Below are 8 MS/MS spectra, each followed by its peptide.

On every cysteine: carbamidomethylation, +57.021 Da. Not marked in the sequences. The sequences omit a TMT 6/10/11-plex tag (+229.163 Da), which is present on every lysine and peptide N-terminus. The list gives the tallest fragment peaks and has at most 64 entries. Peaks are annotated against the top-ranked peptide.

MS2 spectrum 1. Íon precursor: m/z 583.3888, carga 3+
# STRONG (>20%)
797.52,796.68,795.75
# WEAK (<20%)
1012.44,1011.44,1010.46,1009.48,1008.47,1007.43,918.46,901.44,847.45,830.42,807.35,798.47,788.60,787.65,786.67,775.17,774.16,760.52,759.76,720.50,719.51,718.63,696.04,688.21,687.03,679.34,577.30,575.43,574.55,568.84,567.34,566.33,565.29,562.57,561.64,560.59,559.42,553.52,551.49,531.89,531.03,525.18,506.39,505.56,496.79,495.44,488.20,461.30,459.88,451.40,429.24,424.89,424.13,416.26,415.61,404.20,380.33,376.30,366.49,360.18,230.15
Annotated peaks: 376.30 y(1) +K | 847.45 y(4) +GGK | 459.88 y(5)²⁺ +A | 495.44 y(6)²⁺ +A | 531.03 y(7)²⁺ +A | 380.33 b(3)²⁺ +KTA | 687.03 b(8)²⁺
Matches:
* KTAAAGGKK - fairly high, 90%

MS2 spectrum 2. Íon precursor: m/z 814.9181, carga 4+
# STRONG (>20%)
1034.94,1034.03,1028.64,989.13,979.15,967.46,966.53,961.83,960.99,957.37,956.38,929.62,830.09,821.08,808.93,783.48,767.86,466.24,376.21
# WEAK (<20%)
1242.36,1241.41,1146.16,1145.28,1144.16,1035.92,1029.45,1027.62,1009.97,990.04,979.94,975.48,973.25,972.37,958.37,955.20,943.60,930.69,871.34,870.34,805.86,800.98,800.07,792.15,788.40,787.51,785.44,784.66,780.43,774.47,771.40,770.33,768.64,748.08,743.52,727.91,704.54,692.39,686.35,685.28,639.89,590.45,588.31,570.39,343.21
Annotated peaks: 376.21 y(1) +K | 780.43 y(13)²⁺ | 808.93 y(14)²⁺ +G | 943.60 y(17)²⁺ +GPD | 767.86 y(20)³⁺ +CVR | 929.62 y(25)³⁺ | 343.21 b(1) +L | 770.33 b(5) | 956.38 b(7) +AD | 686.35 b(10)²⁺ +CVR | 821.08 b(13)²⁺ +GPD | 979.15 b(16)²⁺ +GVC | 957.37 b(7) iso1
Matches:
* LQGLEADCVRGPDGVCLSGGRGPQGDK - high, 99%

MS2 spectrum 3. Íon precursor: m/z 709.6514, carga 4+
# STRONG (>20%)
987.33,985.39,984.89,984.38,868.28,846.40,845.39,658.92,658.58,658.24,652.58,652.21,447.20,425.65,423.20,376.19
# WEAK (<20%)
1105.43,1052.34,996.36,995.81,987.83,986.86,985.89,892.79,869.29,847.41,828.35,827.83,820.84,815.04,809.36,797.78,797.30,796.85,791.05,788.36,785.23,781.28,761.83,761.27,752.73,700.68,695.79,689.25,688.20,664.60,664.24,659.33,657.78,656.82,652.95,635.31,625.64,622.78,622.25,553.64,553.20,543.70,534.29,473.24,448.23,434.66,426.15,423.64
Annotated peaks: 376.19 y(1) +K | 447.20 y(2) +A | 534.29 y(3) +S | 635.31 y(4) +T | 845.39 y(6) +PI | 423.20 y(6)²⁺ | 622.25 y(10)²⁺ | 657.78 y(11)²⁺ +A | 892.79 y(16)²⁺ | 984.38 y(18)²⁺ +PS | 781.28 b(7) | 868.28 b(8) +S | 1052.34 b(10) +PS | 761.27 b(15)²⁺ | 796.85 b(16)²⁺ +A | 695.79 b(14)-H2O²⁺ | 448.23 y(2) iso1 | 846.40 y(6) iso1 | 869.29 b(8) iso1
Matches:
* GAPPAGTSPSPGTTLAPTTVPITSAK - fairly high, 90%

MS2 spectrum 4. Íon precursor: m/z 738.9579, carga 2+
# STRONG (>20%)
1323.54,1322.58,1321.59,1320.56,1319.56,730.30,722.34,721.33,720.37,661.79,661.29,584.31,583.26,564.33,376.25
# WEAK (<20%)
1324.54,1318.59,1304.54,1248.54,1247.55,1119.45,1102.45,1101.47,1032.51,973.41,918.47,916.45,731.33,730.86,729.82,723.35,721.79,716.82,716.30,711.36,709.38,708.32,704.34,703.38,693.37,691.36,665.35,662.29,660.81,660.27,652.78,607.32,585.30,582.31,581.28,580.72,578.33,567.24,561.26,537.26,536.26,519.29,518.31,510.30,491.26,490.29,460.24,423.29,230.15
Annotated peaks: 376.25 y(1) +K | 561.26 y(3) +GQ | 918.47 y(4) +K | 1032.51 y(5) +N | 580.72 y(6)²⁺ +Q | 916.45 b(4) | 973.41 b(5) +G | 1101.47 b(6) +Q | 730.30 parent-H2O²⁺ | 1102.45 b(6) iso1
Matches:
* SQNKGQK - fairly high, 90%

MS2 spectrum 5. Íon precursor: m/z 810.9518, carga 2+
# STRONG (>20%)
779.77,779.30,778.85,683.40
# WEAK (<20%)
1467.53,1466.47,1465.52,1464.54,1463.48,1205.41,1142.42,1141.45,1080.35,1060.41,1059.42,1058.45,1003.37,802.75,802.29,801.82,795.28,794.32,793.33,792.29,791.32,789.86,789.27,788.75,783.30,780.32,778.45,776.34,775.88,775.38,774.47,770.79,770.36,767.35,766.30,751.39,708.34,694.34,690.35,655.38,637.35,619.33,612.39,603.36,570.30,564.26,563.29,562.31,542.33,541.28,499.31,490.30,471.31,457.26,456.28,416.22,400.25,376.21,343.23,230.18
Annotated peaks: 376.21 y(1) +K | 562.31 y(2) +W | 690.35 y(3) +Q | 791.32 y(4) +T | 1058.45 y(7) +PGI | 1205.41 y(8) +M[Oxidation] | 603.36 y(8)²⁺ | 416.22 b(1) +W | 563.29 b(2) +M[Oxidation] | 801.82 parent-H2O²⁺ | 564.26 b(2) iso1
Matches:
* WM[Oxidation]PGITQWK - fairly high, 90%

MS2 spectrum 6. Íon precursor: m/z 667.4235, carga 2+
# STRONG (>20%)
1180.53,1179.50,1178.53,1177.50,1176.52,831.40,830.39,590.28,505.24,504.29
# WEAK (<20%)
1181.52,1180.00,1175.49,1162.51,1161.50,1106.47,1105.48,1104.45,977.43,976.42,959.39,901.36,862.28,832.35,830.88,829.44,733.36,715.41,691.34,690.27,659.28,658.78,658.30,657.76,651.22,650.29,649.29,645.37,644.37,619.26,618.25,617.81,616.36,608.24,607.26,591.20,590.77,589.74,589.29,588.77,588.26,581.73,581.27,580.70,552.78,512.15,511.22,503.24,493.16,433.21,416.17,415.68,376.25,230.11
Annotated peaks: 376.25 y(1) +K | 433.21 y(2) +G | 504.29 y(3) +A | 690.27 y(5) +AD | 644.37 b(2) +GK | 715.41 b(3) +A | 830.39 b(4) +D | 415.68 b(4)²⁺ | 901.36 b(5) +A | 416.17 y(2)-NH3 | 616.36 a(2) | 658.30 parent-H2O²⁺ | 505.24 y(3) iso1 | 645.37 b(2) iso1 | 691.34 y(5) iso1
Matches:
* GKADAGK - high, 98%

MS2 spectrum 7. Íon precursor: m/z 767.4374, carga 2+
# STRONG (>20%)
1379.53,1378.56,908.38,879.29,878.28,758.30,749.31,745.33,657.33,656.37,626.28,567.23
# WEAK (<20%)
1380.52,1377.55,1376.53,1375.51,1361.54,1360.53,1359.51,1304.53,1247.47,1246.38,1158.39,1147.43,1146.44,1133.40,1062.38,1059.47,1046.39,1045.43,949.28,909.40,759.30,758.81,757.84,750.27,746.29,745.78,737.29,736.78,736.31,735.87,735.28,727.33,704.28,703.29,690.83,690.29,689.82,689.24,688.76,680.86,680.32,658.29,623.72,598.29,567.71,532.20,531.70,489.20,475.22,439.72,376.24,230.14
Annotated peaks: 656.37 y(6) | 908.38 y(8) +HD | 1045.43 y(9) +H | 1146.44 y(10) +T | 1247.47 y(11) +T | 489.20 b(3) +GTT | 626.28 b(4) +H | 878.28 b(6) +HD | 439.72 b(6)²⁺ | 949.28 b(7) +A | 475.22 b(7)²⁺ | 1062.38 b(8) +L | 531.70 b(8)²⁺ | 1133.40 b(9) +A | 623.72 b(10)²⁺ +I | 1359.51 b(11) +L | 680.32 b(11)²⁺ | 745.33 b(5)-H2O | 598.29 a(4) | 735.28 a(5) | 567.23 y(5)-H2O or b(9)²⁺ | 758.30 parent-H2O²⁺ | 657.33 y(6) iso1 | 879.29 b(6) iso1 | 909.40 y(8) iso1 | 1046.39 y(9) iso1 | 1147.43 y(10) iso1 | 1360.53 b(11) iso1
Matches:
* GTTHHDALAILR - high, 99%

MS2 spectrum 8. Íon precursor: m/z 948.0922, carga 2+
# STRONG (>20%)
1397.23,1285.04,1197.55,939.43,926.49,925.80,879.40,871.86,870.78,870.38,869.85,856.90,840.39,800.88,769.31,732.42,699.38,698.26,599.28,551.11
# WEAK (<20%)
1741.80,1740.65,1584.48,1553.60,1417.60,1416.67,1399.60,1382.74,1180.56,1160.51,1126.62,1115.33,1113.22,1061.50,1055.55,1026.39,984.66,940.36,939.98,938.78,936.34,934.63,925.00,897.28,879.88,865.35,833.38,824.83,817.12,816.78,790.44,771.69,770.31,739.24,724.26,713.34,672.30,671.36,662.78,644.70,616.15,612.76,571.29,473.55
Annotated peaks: 870.38 y(3) +KKH | 984.66 y(4) +N | 1055.55 y(5) +A | 1126.62 y(6) +A | 1197.55 y(7) +A | 599.28 b(4) | 698.26 b(5) +V | 769.31 b(6) +A | 840.39 b(7) +A | 1382.74 b(10) +ANK | 1180.56 y(7)-NH3 | 571.29 a(4) | 938.78 parent-H2O²⁺ | 770.31 b(6) iso1
Matches:
* IAGQVAAANKKH - high, 99%

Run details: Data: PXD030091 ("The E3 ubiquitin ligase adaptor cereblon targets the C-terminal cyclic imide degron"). Species in the dataset: Homo sapiens and Bos taurus. The study maps C-terminal cyclic imide post-translational modifications in proteins and tests whether the E3 ligase adaptor cereblon recognises them as degrons. Proteomes of tissues (red blood cells, bovine lens) and human cell lines were profiled by TMT-labelled quantitative proteomics to see how cereblon regulates these modifications globally. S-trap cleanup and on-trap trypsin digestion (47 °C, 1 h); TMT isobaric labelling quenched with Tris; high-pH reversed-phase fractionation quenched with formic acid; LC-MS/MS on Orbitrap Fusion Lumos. The sample: strain: MM.1S; material: cells. For digestion, trypsin was used. These are CID spectra acquired on Orbitrap Fusion Lumos. Fragment masses are of low resolution, good to about 0.5 m/z.